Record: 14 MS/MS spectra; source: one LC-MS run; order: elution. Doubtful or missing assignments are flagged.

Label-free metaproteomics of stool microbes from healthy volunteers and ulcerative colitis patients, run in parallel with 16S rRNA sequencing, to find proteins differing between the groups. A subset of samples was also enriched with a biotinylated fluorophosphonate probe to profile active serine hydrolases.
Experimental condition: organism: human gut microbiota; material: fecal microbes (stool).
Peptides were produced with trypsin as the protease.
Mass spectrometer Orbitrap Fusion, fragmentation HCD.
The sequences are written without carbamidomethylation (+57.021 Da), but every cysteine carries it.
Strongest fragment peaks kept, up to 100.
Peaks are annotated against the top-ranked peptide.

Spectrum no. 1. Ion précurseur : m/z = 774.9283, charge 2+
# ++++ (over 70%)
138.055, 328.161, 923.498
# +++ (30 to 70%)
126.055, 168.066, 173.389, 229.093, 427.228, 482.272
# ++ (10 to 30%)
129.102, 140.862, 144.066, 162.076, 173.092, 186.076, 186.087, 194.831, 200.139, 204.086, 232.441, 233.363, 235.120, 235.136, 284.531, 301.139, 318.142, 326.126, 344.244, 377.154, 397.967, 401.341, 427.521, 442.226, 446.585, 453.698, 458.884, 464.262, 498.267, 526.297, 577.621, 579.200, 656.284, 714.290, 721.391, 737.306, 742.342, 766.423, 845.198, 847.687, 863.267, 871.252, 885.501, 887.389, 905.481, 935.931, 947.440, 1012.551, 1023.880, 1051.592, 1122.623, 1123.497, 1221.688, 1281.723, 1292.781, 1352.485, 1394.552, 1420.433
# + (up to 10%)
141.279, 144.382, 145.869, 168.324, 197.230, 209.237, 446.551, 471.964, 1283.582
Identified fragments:
- 482.27: y4
- 923.50: y9
- 1051.59: y10
- 526.30: y10^2+
- 1122.62: y11
- 1221.69: y12
- 229.09: b2
- 328.16: b3
- 427.23: b4
- 498.27: b5
- 129.10: y1-H2O
- 464.26: y4-H2O
- 905.48: y9-H2O
- 442.23: internal-PGSVT
Call: (+43.01)-GQVVAKPGSVTPHTK [tentative, 40%]

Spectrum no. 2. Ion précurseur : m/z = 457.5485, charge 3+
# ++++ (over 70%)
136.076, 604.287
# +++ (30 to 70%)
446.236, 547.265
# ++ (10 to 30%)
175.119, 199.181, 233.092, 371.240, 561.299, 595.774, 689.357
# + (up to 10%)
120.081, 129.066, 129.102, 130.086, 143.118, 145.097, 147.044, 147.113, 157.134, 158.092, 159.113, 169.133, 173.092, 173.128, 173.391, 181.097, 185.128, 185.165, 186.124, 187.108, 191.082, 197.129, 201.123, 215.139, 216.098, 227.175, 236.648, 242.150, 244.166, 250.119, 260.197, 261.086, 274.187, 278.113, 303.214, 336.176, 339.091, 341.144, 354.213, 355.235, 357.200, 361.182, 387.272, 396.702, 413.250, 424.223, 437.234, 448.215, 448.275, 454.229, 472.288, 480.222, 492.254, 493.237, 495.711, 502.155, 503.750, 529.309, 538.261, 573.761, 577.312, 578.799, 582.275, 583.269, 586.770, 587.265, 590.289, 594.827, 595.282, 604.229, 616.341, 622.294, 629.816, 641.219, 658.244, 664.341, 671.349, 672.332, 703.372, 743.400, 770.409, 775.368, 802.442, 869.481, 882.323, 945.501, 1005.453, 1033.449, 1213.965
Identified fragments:
- 175.12: y1
- 274.19: y2
- 371.24: y3
- 186.12: y3^2+
- 472.29: y4
- 236.65: y4^2+
- 529.31: y5
- 616.34: y6
- 357.20: y7^2+
- 770.41: y8
- 869.48: y9
- 503.75: y10^2+
- 547.27: y11^2+
- 604.29: y12^2+
- 278.11: b2
- 502.16: b4
- 658.24: b6
- 158.09: y1-NH3
- 354.21: y3-NH3
- 538.26: y11-H2O^2+
- 595.28: y12-H2O^2+
- 595.77: y12-NH3^2+
- 261.09: b2-NH3
- 641.22: b6-NH3
- 882.32: b9-NH3
- 250.12: a2
- 169.13: internal-PV-CO
- 197.13: internal-PV
- 339.09: internal-NSD(+21.98)
- 136.08: immonium Y
Call: YNSDVGPSGTPVR, carrying a sodium ion in place of a proton (+21.982 Da) at an undetermined site [fairly confident, 90%]

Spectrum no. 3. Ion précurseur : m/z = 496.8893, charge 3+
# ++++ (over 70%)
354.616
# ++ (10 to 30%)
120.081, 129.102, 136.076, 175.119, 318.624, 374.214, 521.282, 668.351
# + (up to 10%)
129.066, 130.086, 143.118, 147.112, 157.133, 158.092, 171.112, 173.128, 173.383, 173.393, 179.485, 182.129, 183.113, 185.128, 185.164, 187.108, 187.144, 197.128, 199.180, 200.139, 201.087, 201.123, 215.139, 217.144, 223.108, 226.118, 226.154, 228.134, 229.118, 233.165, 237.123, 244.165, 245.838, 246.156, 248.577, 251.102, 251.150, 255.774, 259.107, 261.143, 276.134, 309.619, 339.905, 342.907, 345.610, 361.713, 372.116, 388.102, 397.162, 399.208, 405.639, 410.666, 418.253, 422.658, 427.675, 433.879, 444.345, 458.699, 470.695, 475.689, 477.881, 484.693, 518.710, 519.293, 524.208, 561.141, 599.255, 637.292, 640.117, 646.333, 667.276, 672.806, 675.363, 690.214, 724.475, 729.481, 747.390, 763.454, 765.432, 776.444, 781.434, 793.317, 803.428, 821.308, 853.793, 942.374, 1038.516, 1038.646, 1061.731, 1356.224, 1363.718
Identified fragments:
- 175.12: y1
- 246.16: y2
- 374.21: y3
- 521.28: y4
- 261.14: y4^2+
- 668.35: y5
- 781.43: y6
- 672.81: y11^2+
- 477.88: y12^3+
- 821.31: b8
- 158.09: y1-NH3
- 458.70: y7-H2O^2+
- 690.21: b7-H2O
- 793.32: a8
- 120.08: immonium F
Call: GSAQNPDIFFQAR and a calcium ion in place of two protons (+37.947 Da), position not fixed by the fragments [fairly confident, 90%]

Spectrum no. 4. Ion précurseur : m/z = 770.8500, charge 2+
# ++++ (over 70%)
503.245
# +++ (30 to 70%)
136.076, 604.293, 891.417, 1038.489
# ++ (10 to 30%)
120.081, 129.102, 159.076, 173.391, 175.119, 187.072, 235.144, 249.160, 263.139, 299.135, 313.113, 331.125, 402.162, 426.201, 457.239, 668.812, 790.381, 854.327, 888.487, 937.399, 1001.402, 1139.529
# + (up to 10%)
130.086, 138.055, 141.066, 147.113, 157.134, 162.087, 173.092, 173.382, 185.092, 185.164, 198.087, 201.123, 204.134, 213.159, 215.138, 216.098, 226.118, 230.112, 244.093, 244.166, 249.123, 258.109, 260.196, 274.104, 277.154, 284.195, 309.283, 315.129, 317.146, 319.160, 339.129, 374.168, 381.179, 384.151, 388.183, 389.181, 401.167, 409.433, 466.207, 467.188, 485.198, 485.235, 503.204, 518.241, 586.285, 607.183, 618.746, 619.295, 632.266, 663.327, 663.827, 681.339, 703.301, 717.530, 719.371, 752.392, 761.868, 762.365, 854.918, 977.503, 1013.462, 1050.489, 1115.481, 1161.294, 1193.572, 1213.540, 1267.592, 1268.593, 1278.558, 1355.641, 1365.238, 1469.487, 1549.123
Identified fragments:
- 147.11: y1
- 204.13: y2
- 319.16: y3
- 503.25: y5
- 604.29: y6
- 790.38: y7
- 891.42: y8
- 1038.49: y9
- 1139.53: y10
- 1267.59: y12
- 187.07: b2
- 274.10: b3
- 331.13: b4
- 402.16: b5
- 503.20: b6
- 937.40: b9
- 129.10: y1-H2O
- 130.09: y1-NH3
- 388.18: y4-H2O
- 485.24: y5-H2O
- 586.29: y6-H2O
- 668.81: y13-H2O^2+
- 313.11: b4-H2O
- 384.15: b5-H2O
- 485.20: b6-H2O
- 632.27: b7-H2O
- 159.08: a2
- 374.17: a5
- 173.09: internal-AT
- 185.09: internal-PS
- 198.09: internal-ASG-H2O
- 216.10: internal-ASG
- 230.11: internal-GAT
- 249.12: internal-TF
- 317.15: internal-SGAT
- 389.18: internal-TWT
- 401.17: internal-TPSS(+27.99)
- 120.08: immonium F
- 1268.59: y12 13C
Call: DASGATFTWTPSS(+27.99)GK [leaning, 80%]; else DASGATFTWTPS(+27.99)SGK [doubtful, 10%]

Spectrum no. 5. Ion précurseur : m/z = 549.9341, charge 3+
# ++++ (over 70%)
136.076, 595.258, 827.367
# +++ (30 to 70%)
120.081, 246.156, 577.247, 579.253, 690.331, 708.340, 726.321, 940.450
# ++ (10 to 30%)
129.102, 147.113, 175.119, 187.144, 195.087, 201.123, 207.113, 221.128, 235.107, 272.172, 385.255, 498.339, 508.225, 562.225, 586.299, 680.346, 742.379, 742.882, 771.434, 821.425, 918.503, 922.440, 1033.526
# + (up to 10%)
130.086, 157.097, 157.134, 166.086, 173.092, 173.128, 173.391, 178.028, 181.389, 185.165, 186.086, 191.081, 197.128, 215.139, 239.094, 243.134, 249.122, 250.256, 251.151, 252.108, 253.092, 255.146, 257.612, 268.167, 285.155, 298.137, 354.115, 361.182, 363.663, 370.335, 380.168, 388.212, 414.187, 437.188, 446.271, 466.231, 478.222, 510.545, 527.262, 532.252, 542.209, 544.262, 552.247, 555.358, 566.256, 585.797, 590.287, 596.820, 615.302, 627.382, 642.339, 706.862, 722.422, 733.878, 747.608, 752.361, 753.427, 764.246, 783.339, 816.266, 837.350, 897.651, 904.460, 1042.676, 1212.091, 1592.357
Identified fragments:
- 175.12: y1
- 246.16: y2
- 361.18: y3
- 579.25: y4
- 726.32: y5
- 363.66: y5^2+
- 827.37: y6
- 414.19: y6^2+
- 940.45: y7
- 466.23: y13^3+
- 195.09: b2
- 252.11: b3
- 380.17: b5
- 437.19: b6
- 508.23: b7
- 595.26: b8
- 708.34: b9
- 821.43: b10
- 562.23: y4-NH3
- 922.44: y7-H2O
- 577.25: b8-H2O
- 690.33: b9-H2O
- 904.46: b11-H2O
- 680.35: a9
- 544.26: p-NH3^3+
- 173.13: internal-SI-CO
- 186.09: internal-GAG
- 187.14: internal-LT-CO
- 197.13: internal-LT-H2O
- 201.12: internal-SI
- 215.14: internal-LT
- 221.13: internal-TF-CO
- 249.12: internal-TF
- 120.08: immonium F
Call: GHGAGGASILTFW(+31.99)DAR [fairly confident, 90%]
Error: +0.2 ppm | Matched intensity: 56%

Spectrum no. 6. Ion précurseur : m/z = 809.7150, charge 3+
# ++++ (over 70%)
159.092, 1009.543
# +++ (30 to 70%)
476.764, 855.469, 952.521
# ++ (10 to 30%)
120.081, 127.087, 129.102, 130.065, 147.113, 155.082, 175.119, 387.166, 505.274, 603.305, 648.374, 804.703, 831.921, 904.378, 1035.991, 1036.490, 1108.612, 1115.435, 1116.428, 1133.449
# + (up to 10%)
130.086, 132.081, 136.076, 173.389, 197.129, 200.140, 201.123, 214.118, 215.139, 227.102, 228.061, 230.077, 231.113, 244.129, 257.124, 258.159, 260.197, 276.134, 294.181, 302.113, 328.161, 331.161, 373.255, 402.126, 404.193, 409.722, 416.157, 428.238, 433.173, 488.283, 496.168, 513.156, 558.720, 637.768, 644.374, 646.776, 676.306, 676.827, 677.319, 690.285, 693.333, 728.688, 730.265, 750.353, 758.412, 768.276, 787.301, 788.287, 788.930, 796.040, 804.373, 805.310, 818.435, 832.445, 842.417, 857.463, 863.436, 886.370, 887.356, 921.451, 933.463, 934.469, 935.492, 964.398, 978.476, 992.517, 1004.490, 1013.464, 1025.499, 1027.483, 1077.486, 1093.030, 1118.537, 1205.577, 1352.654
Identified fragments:
- 147.11: y1
- 260.20: y2
- 644.37: y6
- 758.41: y7
- 855.47: y8
- 428.24: y8^2+
- 952.52: y9
- 476.76: y9^2+
- 1009.54: y10
- 505.27: y10^2+
- 1108.61: y11
- 276.13: b2
- 404.19: b3
- 690.29: b6
- 805.31: b7
- 904.38: b8
- 1133.45: b10
- 129.10: y1-H2O
- 130.09: y1-NH3
- 935.49: y9-NH3
- 992.52: y10-NH3
- 387.17: b3-NH3
- 787.30: b7-H2O
- 788.29: b7-NH3
- 886.37: b8-H2O
- 887.36: b8-NH3
- 1115.44: b10-H2O
- 1116.43: b10-NH3
- 127.09: internal-GP-CO
- 155.08: internal-GP
- 214.12: internal-VN
- 230.08: internal-ND
- 302.11: internal-DW
- 402.13: internal-N(+0.98)GND
- 416.16: internal-NDW
- 120.08: immonium F
- 159.09: immonium W
Call: QFQN(+0.98)GNDVNDWVGPPNNNGVIK [leaning, 80%]; else QFQNGN(+0.98)DVNDWVGPPNNNGVIK [doubtful, 20%]

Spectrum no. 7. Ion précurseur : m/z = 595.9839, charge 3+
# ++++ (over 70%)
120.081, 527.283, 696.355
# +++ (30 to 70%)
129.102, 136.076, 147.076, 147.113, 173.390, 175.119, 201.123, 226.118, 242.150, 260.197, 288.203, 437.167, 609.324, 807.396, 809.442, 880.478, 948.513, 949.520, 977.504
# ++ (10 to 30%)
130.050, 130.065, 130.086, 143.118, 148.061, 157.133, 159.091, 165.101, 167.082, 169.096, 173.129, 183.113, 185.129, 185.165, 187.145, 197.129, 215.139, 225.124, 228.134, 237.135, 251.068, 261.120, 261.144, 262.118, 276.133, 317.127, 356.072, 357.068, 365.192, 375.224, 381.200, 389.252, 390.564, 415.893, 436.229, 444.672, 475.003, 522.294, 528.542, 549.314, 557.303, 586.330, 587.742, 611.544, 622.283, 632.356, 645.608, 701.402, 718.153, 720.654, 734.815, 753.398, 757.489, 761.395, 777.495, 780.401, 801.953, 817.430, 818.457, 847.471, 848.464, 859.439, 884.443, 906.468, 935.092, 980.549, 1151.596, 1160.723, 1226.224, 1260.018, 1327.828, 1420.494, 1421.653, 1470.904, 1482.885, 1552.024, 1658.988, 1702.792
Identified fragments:
- 147.11: y1
- 260.20: y2
- 375.22: y3
- 522.29: y4
- 609.32: y5
- 696.36: y6
- 809.44: y7
- 880.48: y8
- 237.14: b2
- 365.19: b3
- 436.23: b4
- 549.31: b5
- 807.40: b7
- 906.47: b8
- 977.50: b9
- 129.10: y1-H2O
- 130.09: y1-NH3
- 437.17: internal-SSFD
- 120.08: immonium F
Call: VHQALT(+27.99)EVAISSFDIK [leaning, 80%]

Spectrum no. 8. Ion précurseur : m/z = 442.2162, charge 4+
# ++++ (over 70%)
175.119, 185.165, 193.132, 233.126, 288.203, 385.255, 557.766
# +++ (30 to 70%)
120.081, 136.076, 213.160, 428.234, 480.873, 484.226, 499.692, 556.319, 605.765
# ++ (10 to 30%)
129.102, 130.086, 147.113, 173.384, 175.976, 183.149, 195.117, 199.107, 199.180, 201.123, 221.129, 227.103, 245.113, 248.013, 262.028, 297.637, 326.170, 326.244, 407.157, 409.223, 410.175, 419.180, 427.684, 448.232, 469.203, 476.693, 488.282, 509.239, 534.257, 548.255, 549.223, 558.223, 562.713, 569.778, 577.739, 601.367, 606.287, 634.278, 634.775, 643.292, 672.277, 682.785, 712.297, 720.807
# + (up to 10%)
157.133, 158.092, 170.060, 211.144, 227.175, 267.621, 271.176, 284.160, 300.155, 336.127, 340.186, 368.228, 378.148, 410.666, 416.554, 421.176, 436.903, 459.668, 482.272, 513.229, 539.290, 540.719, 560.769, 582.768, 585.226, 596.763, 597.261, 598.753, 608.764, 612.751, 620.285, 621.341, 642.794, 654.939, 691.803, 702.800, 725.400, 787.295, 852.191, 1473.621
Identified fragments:
- 175.12: y1
- 288.20: y2
- 385.26: y3
- 193.13: y3^2+
- 556.32: y5
- 476.69: y8^2+
- 558.22: y9^2+
- 672.28: y11^2+
- 720.81: y12^2+
- 213.16: b2
- 326.24: b3
- 158.09: y1-NH3
- 271.18: y2-NH3
- 368.23: y3-NH3
- 482.27: y4-NH3
- 539.29: y5-NH3
- 549.22: y9-H2O^2+
- 598.75: y10-H2O^2+
- 712.30: y12-NH3^2+
- 185.17: a2
- 326.17: internal-PEV
- 340.19: internal-LPE
- 136.08: immonium Y
Call: LVLPEVYDQDGNPLR and a calcium ion in place of two protons (+37.947 Da), position not fixed by the fragments [fairly confident, 90%]

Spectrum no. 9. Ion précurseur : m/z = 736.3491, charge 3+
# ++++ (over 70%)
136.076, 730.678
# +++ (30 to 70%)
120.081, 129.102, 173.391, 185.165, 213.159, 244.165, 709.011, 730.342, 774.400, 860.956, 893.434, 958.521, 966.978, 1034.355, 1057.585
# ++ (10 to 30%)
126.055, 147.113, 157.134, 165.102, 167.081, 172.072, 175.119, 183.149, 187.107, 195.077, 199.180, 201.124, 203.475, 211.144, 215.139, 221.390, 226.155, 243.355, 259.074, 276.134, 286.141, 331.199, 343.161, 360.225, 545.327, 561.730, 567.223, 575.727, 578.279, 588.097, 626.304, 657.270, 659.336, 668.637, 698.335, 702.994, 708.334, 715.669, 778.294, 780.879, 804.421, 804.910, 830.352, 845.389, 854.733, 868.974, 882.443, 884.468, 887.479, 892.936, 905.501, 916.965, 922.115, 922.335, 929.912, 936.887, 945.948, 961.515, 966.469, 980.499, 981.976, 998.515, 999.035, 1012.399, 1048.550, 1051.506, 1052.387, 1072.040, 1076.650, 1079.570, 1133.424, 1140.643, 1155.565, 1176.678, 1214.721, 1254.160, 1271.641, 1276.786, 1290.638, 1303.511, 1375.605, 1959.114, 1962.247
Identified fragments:
- 147.11: y1
- 244.17: y2
- 331.20: y3
- 545.33: y5
- 774.40: y7
- 887.48: y8
- 958.52: y9
- 1057.59: y10
- 892.94: y17^2+
- 966.47: y18^2+
- 922.34: b8
- 129.10: y1-H2O
- 226.16: y2-H2O
- 259.07: b2-NH3
- 1034.36: b9-NH3
- 1133.42: b10-NH3
- 1303.51: b12-NH3
- 730.34: p-H2O^3+
- 730.68: p-NH3^3+
- 276.13: internal-FGA
- 286.14: internal-TSP
- 343.16: internal-IND
- 120.08: immonium F
- 136.08: immonium Y
- 966.98: y18^2+ 13C
Call: QM(+15.99)FGAEGYEVVAINDLTSPK with a sodium ion in place of a proton (+21.982 Da); the site is not settled [fairly confident, 90%]

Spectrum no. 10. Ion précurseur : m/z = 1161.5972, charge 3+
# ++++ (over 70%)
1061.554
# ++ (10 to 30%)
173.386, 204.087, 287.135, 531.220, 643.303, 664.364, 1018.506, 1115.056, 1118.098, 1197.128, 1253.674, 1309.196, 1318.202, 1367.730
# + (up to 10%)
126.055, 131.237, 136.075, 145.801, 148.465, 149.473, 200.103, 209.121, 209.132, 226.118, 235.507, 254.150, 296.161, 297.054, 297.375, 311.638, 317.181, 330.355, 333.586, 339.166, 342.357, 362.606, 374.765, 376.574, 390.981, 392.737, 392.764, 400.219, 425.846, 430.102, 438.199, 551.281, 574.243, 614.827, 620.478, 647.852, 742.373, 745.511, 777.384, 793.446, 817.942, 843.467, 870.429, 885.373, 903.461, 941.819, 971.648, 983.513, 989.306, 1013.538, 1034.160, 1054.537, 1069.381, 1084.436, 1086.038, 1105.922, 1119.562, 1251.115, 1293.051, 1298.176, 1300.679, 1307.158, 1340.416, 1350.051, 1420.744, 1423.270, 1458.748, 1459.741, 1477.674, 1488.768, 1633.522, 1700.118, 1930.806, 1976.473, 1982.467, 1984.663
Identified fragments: no assignments
Call: no peptide assigned

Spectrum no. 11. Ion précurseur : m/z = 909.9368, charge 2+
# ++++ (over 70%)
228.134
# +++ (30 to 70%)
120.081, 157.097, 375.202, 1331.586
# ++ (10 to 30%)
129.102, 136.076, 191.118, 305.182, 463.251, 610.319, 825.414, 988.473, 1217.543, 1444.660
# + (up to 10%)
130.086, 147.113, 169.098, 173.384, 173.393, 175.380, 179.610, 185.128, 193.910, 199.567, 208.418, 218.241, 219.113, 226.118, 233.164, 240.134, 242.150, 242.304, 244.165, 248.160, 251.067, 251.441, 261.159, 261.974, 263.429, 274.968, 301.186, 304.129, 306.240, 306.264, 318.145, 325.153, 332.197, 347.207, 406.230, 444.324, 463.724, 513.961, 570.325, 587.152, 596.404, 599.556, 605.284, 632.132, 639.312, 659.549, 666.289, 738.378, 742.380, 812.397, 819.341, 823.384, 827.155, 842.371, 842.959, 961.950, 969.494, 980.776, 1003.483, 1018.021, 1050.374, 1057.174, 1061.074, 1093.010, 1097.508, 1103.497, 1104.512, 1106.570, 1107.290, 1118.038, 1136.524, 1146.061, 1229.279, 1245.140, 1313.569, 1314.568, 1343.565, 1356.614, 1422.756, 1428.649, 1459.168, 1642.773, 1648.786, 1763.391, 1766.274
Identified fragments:
- 147.11: y1
- 248.16: y2
- 305.18: y3
- 406.23: y4
- 463.25: y5
- 610.32: y6
- 738.38: y7
- 825.41: y8
- 988.47: y9
- 1103.50: y10
- 1217.54: y11
- 1331.59: y12
- 1444.66: y13
- 157.10: b1
- 228.13: b2
- 375.20: b3
- 1356.61: b11
- 130.09: y1-NH3
- 1313.57: y12-H2O
- 1314.57: y12-NH3
- 823.38: y15-NH3^2+
- 129.10: a1
- 347.21: a3
- 191.12: internal-AF-CO
- 219.11: internal-AF
- 233.16: internal-FL-CO
- 261.16: internal-FL
- 332.20: internal-AFL
- 120.08: immonium F
- 136.08: immonium Y
Call: (+43.01)-LAFLNNDYSQFGTGTK [fairly confident, 90%]
Error: +0.3 ppm | Matched intensity: 62%

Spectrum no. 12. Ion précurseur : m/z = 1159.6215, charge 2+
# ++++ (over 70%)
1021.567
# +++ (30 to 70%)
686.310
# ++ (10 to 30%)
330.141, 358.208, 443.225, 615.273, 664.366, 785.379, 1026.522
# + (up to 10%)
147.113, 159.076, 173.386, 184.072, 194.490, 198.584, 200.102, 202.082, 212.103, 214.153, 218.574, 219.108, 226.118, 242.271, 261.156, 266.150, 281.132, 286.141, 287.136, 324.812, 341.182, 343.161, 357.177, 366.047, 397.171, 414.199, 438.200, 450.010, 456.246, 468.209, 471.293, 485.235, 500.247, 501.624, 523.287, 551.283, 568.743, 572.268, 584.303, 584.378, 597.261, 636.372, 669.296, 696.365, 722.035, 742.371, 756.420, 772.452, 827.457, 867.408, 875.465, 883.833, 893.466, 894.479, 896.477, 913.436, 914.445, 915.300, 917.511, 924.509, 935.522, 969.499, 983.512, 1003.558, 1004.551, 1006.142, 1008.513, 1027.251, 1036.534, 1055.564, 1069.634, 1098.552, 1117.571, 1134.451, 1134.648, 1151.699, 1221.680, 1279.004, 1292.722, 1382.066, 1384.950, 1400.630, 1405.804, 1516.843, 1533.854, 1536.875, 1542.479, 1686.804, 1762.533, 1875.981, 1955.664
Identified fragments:
- 147.11: y1
- 261.16: y2
- 358.21: y3
- 471.29: y4
- 584.38: y5
- 756.42: y7
- 827.46: y8
- 924.51: y9
- 1021.57: y10
- 1134.65: y11
- 1221.68: y12
- 1292.72: y13
- 1405.80: y14
- 1533.85: y15
- 202.08: b2
- 330.14: b3
- 443.23: b4
- 500.25: b5
- 615.27: b6
- 686.31: b7
- 785.38: b8
- 913.44: b9
- 1026.52: b10
- 341.18: y3-NH3
- 1003.56: y10-H2O
- 1516.84: y15-NH3
- 184.07: b2-H2O
- 597.26: b6-H2O
- 1008.51: b10-H2O
- 159.08: internal-AS
- 200.10: internal-AQ
- 212.10: internal-PN
- 226.12: internal-PAG
- 266.15: internal-PPA
- 286.14: internal-LGD
- 343.16: internal-GDAV
- 357.18: internal-LGDA
- 414.20: internal-QLGD
- 438.20: internal-PPAGD
- 551.28: internal-PPAGDI
- 914.45: b9 13C
Call: (+43.01)-SAQLGDAVQLASLPPAGDILPNK [fairly confident, 90%]
Error: +0.3 ppm | Matched intensity: 70%

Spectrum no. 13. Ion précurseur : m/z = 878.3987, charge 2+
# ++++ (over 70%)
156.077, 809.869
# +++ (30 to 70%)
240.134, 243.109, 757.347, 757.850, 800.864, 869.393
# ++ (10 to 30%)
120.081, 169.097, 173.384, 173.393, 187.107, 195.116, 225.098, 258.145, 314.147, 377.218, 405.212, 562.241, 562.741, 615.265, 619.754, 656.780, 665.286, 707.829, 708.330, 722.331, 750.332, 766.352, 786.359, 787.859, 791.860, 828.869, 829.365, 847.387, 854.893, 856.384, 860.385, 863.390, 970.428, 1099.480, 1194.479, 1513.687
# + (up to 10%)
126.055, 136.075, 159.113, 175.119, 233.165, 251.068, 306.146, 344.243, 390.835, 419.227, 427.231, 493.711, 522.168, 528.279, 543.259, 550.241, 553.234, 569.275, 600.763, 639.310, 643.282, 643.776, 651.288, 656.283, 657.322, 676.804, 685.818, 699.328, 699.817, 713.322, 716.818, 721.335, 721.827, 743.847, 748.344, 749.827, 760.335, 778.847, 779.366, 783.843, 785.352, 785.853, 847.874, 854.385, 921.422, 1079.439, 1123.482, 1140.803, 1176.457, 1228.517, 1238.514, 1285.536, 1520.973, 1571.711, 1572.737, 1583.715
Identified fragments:
- 156.08: y1
- 243.11: y2
- 314.15: y3
- 427.23: y4
- 528.28: y5
- 657.32: y6
- 786.36: y7
- 543.26: y9^2+
- 1238.51: y10
- 619.75: y10^2+
- 749.83: y12^2+
- 785.35: y13^2+
- 828.87: y14^2+
- 187.11: b2
- 258.15: b3
- 405.21: b4
- 970.43: b8
- 1099.48: b9
- 1228.52: b10
- 1513.69: b13
- 225.10: y2-H2O
- 639.31: y6-H2O
- 169.10: b2-H2O
- 240.13: b3-H2O
- 159.11: a2
- 377.22: a4
- 869.39: p-H2O^2+
- 306.15: internal-SAF
- 419.23: internal-SAFI
- 120.08: immonium F
- 750.33: y12^2+ 13C
- 785.85: y13^2+ 13C
- 829.37: y14^2+ 13C
Call: VSAFIDWIEETIASH and a calcium ion in place of two protons (+37.947 Da), position not fixed by the fragments [fairly confident, 90%]

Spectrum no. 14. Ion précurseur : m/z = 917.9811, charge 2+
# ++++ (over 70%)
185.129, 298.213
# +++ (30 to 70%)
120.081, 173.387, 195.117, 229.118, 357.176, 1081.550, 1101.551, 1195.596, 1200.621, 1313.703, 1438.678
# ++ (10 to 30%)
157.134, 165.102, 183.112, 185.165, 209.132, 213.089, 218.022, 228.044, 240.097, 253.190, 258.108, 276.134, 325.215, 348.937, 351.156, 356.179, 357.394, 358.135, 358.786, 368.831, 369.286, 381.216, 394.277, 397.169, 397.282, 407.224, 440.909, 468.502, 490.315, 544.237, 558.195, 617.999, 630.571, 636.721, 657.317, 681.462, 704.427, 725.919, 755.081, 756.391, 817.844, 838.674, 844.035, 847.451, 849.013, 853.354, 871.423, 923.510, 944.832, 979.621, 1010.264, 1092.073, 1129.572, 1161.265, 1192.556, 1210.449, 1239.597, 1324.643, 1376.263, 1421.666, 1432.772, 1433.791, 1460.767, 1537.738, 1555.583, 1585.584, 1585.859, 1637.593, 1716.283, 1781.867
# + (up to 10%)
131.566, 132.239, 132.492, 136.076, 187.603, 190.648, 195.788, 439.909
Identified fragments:
- 397.17: y3
- 544.24: y4
- 657.32: y5
- 756.39: y6
- 871.42: y7
- 1081.55: y9
- 1195.60: y10
- 1324.64: y11
- 1438.68: y12
- 1537.74: y13
- 185.13: b2
- 298.21: b3
- 397.28: b4
- 1421.67: y12-NH3
- 157.13: a2
- 369.29: a4
- 358.14: internal-NEN
- 120.08: immonium F
Call: LALVNENPLDVLFQEV with a sodium ion in place of a proton (+21.982 Da) (unlocalised) [fairly confident, 90%]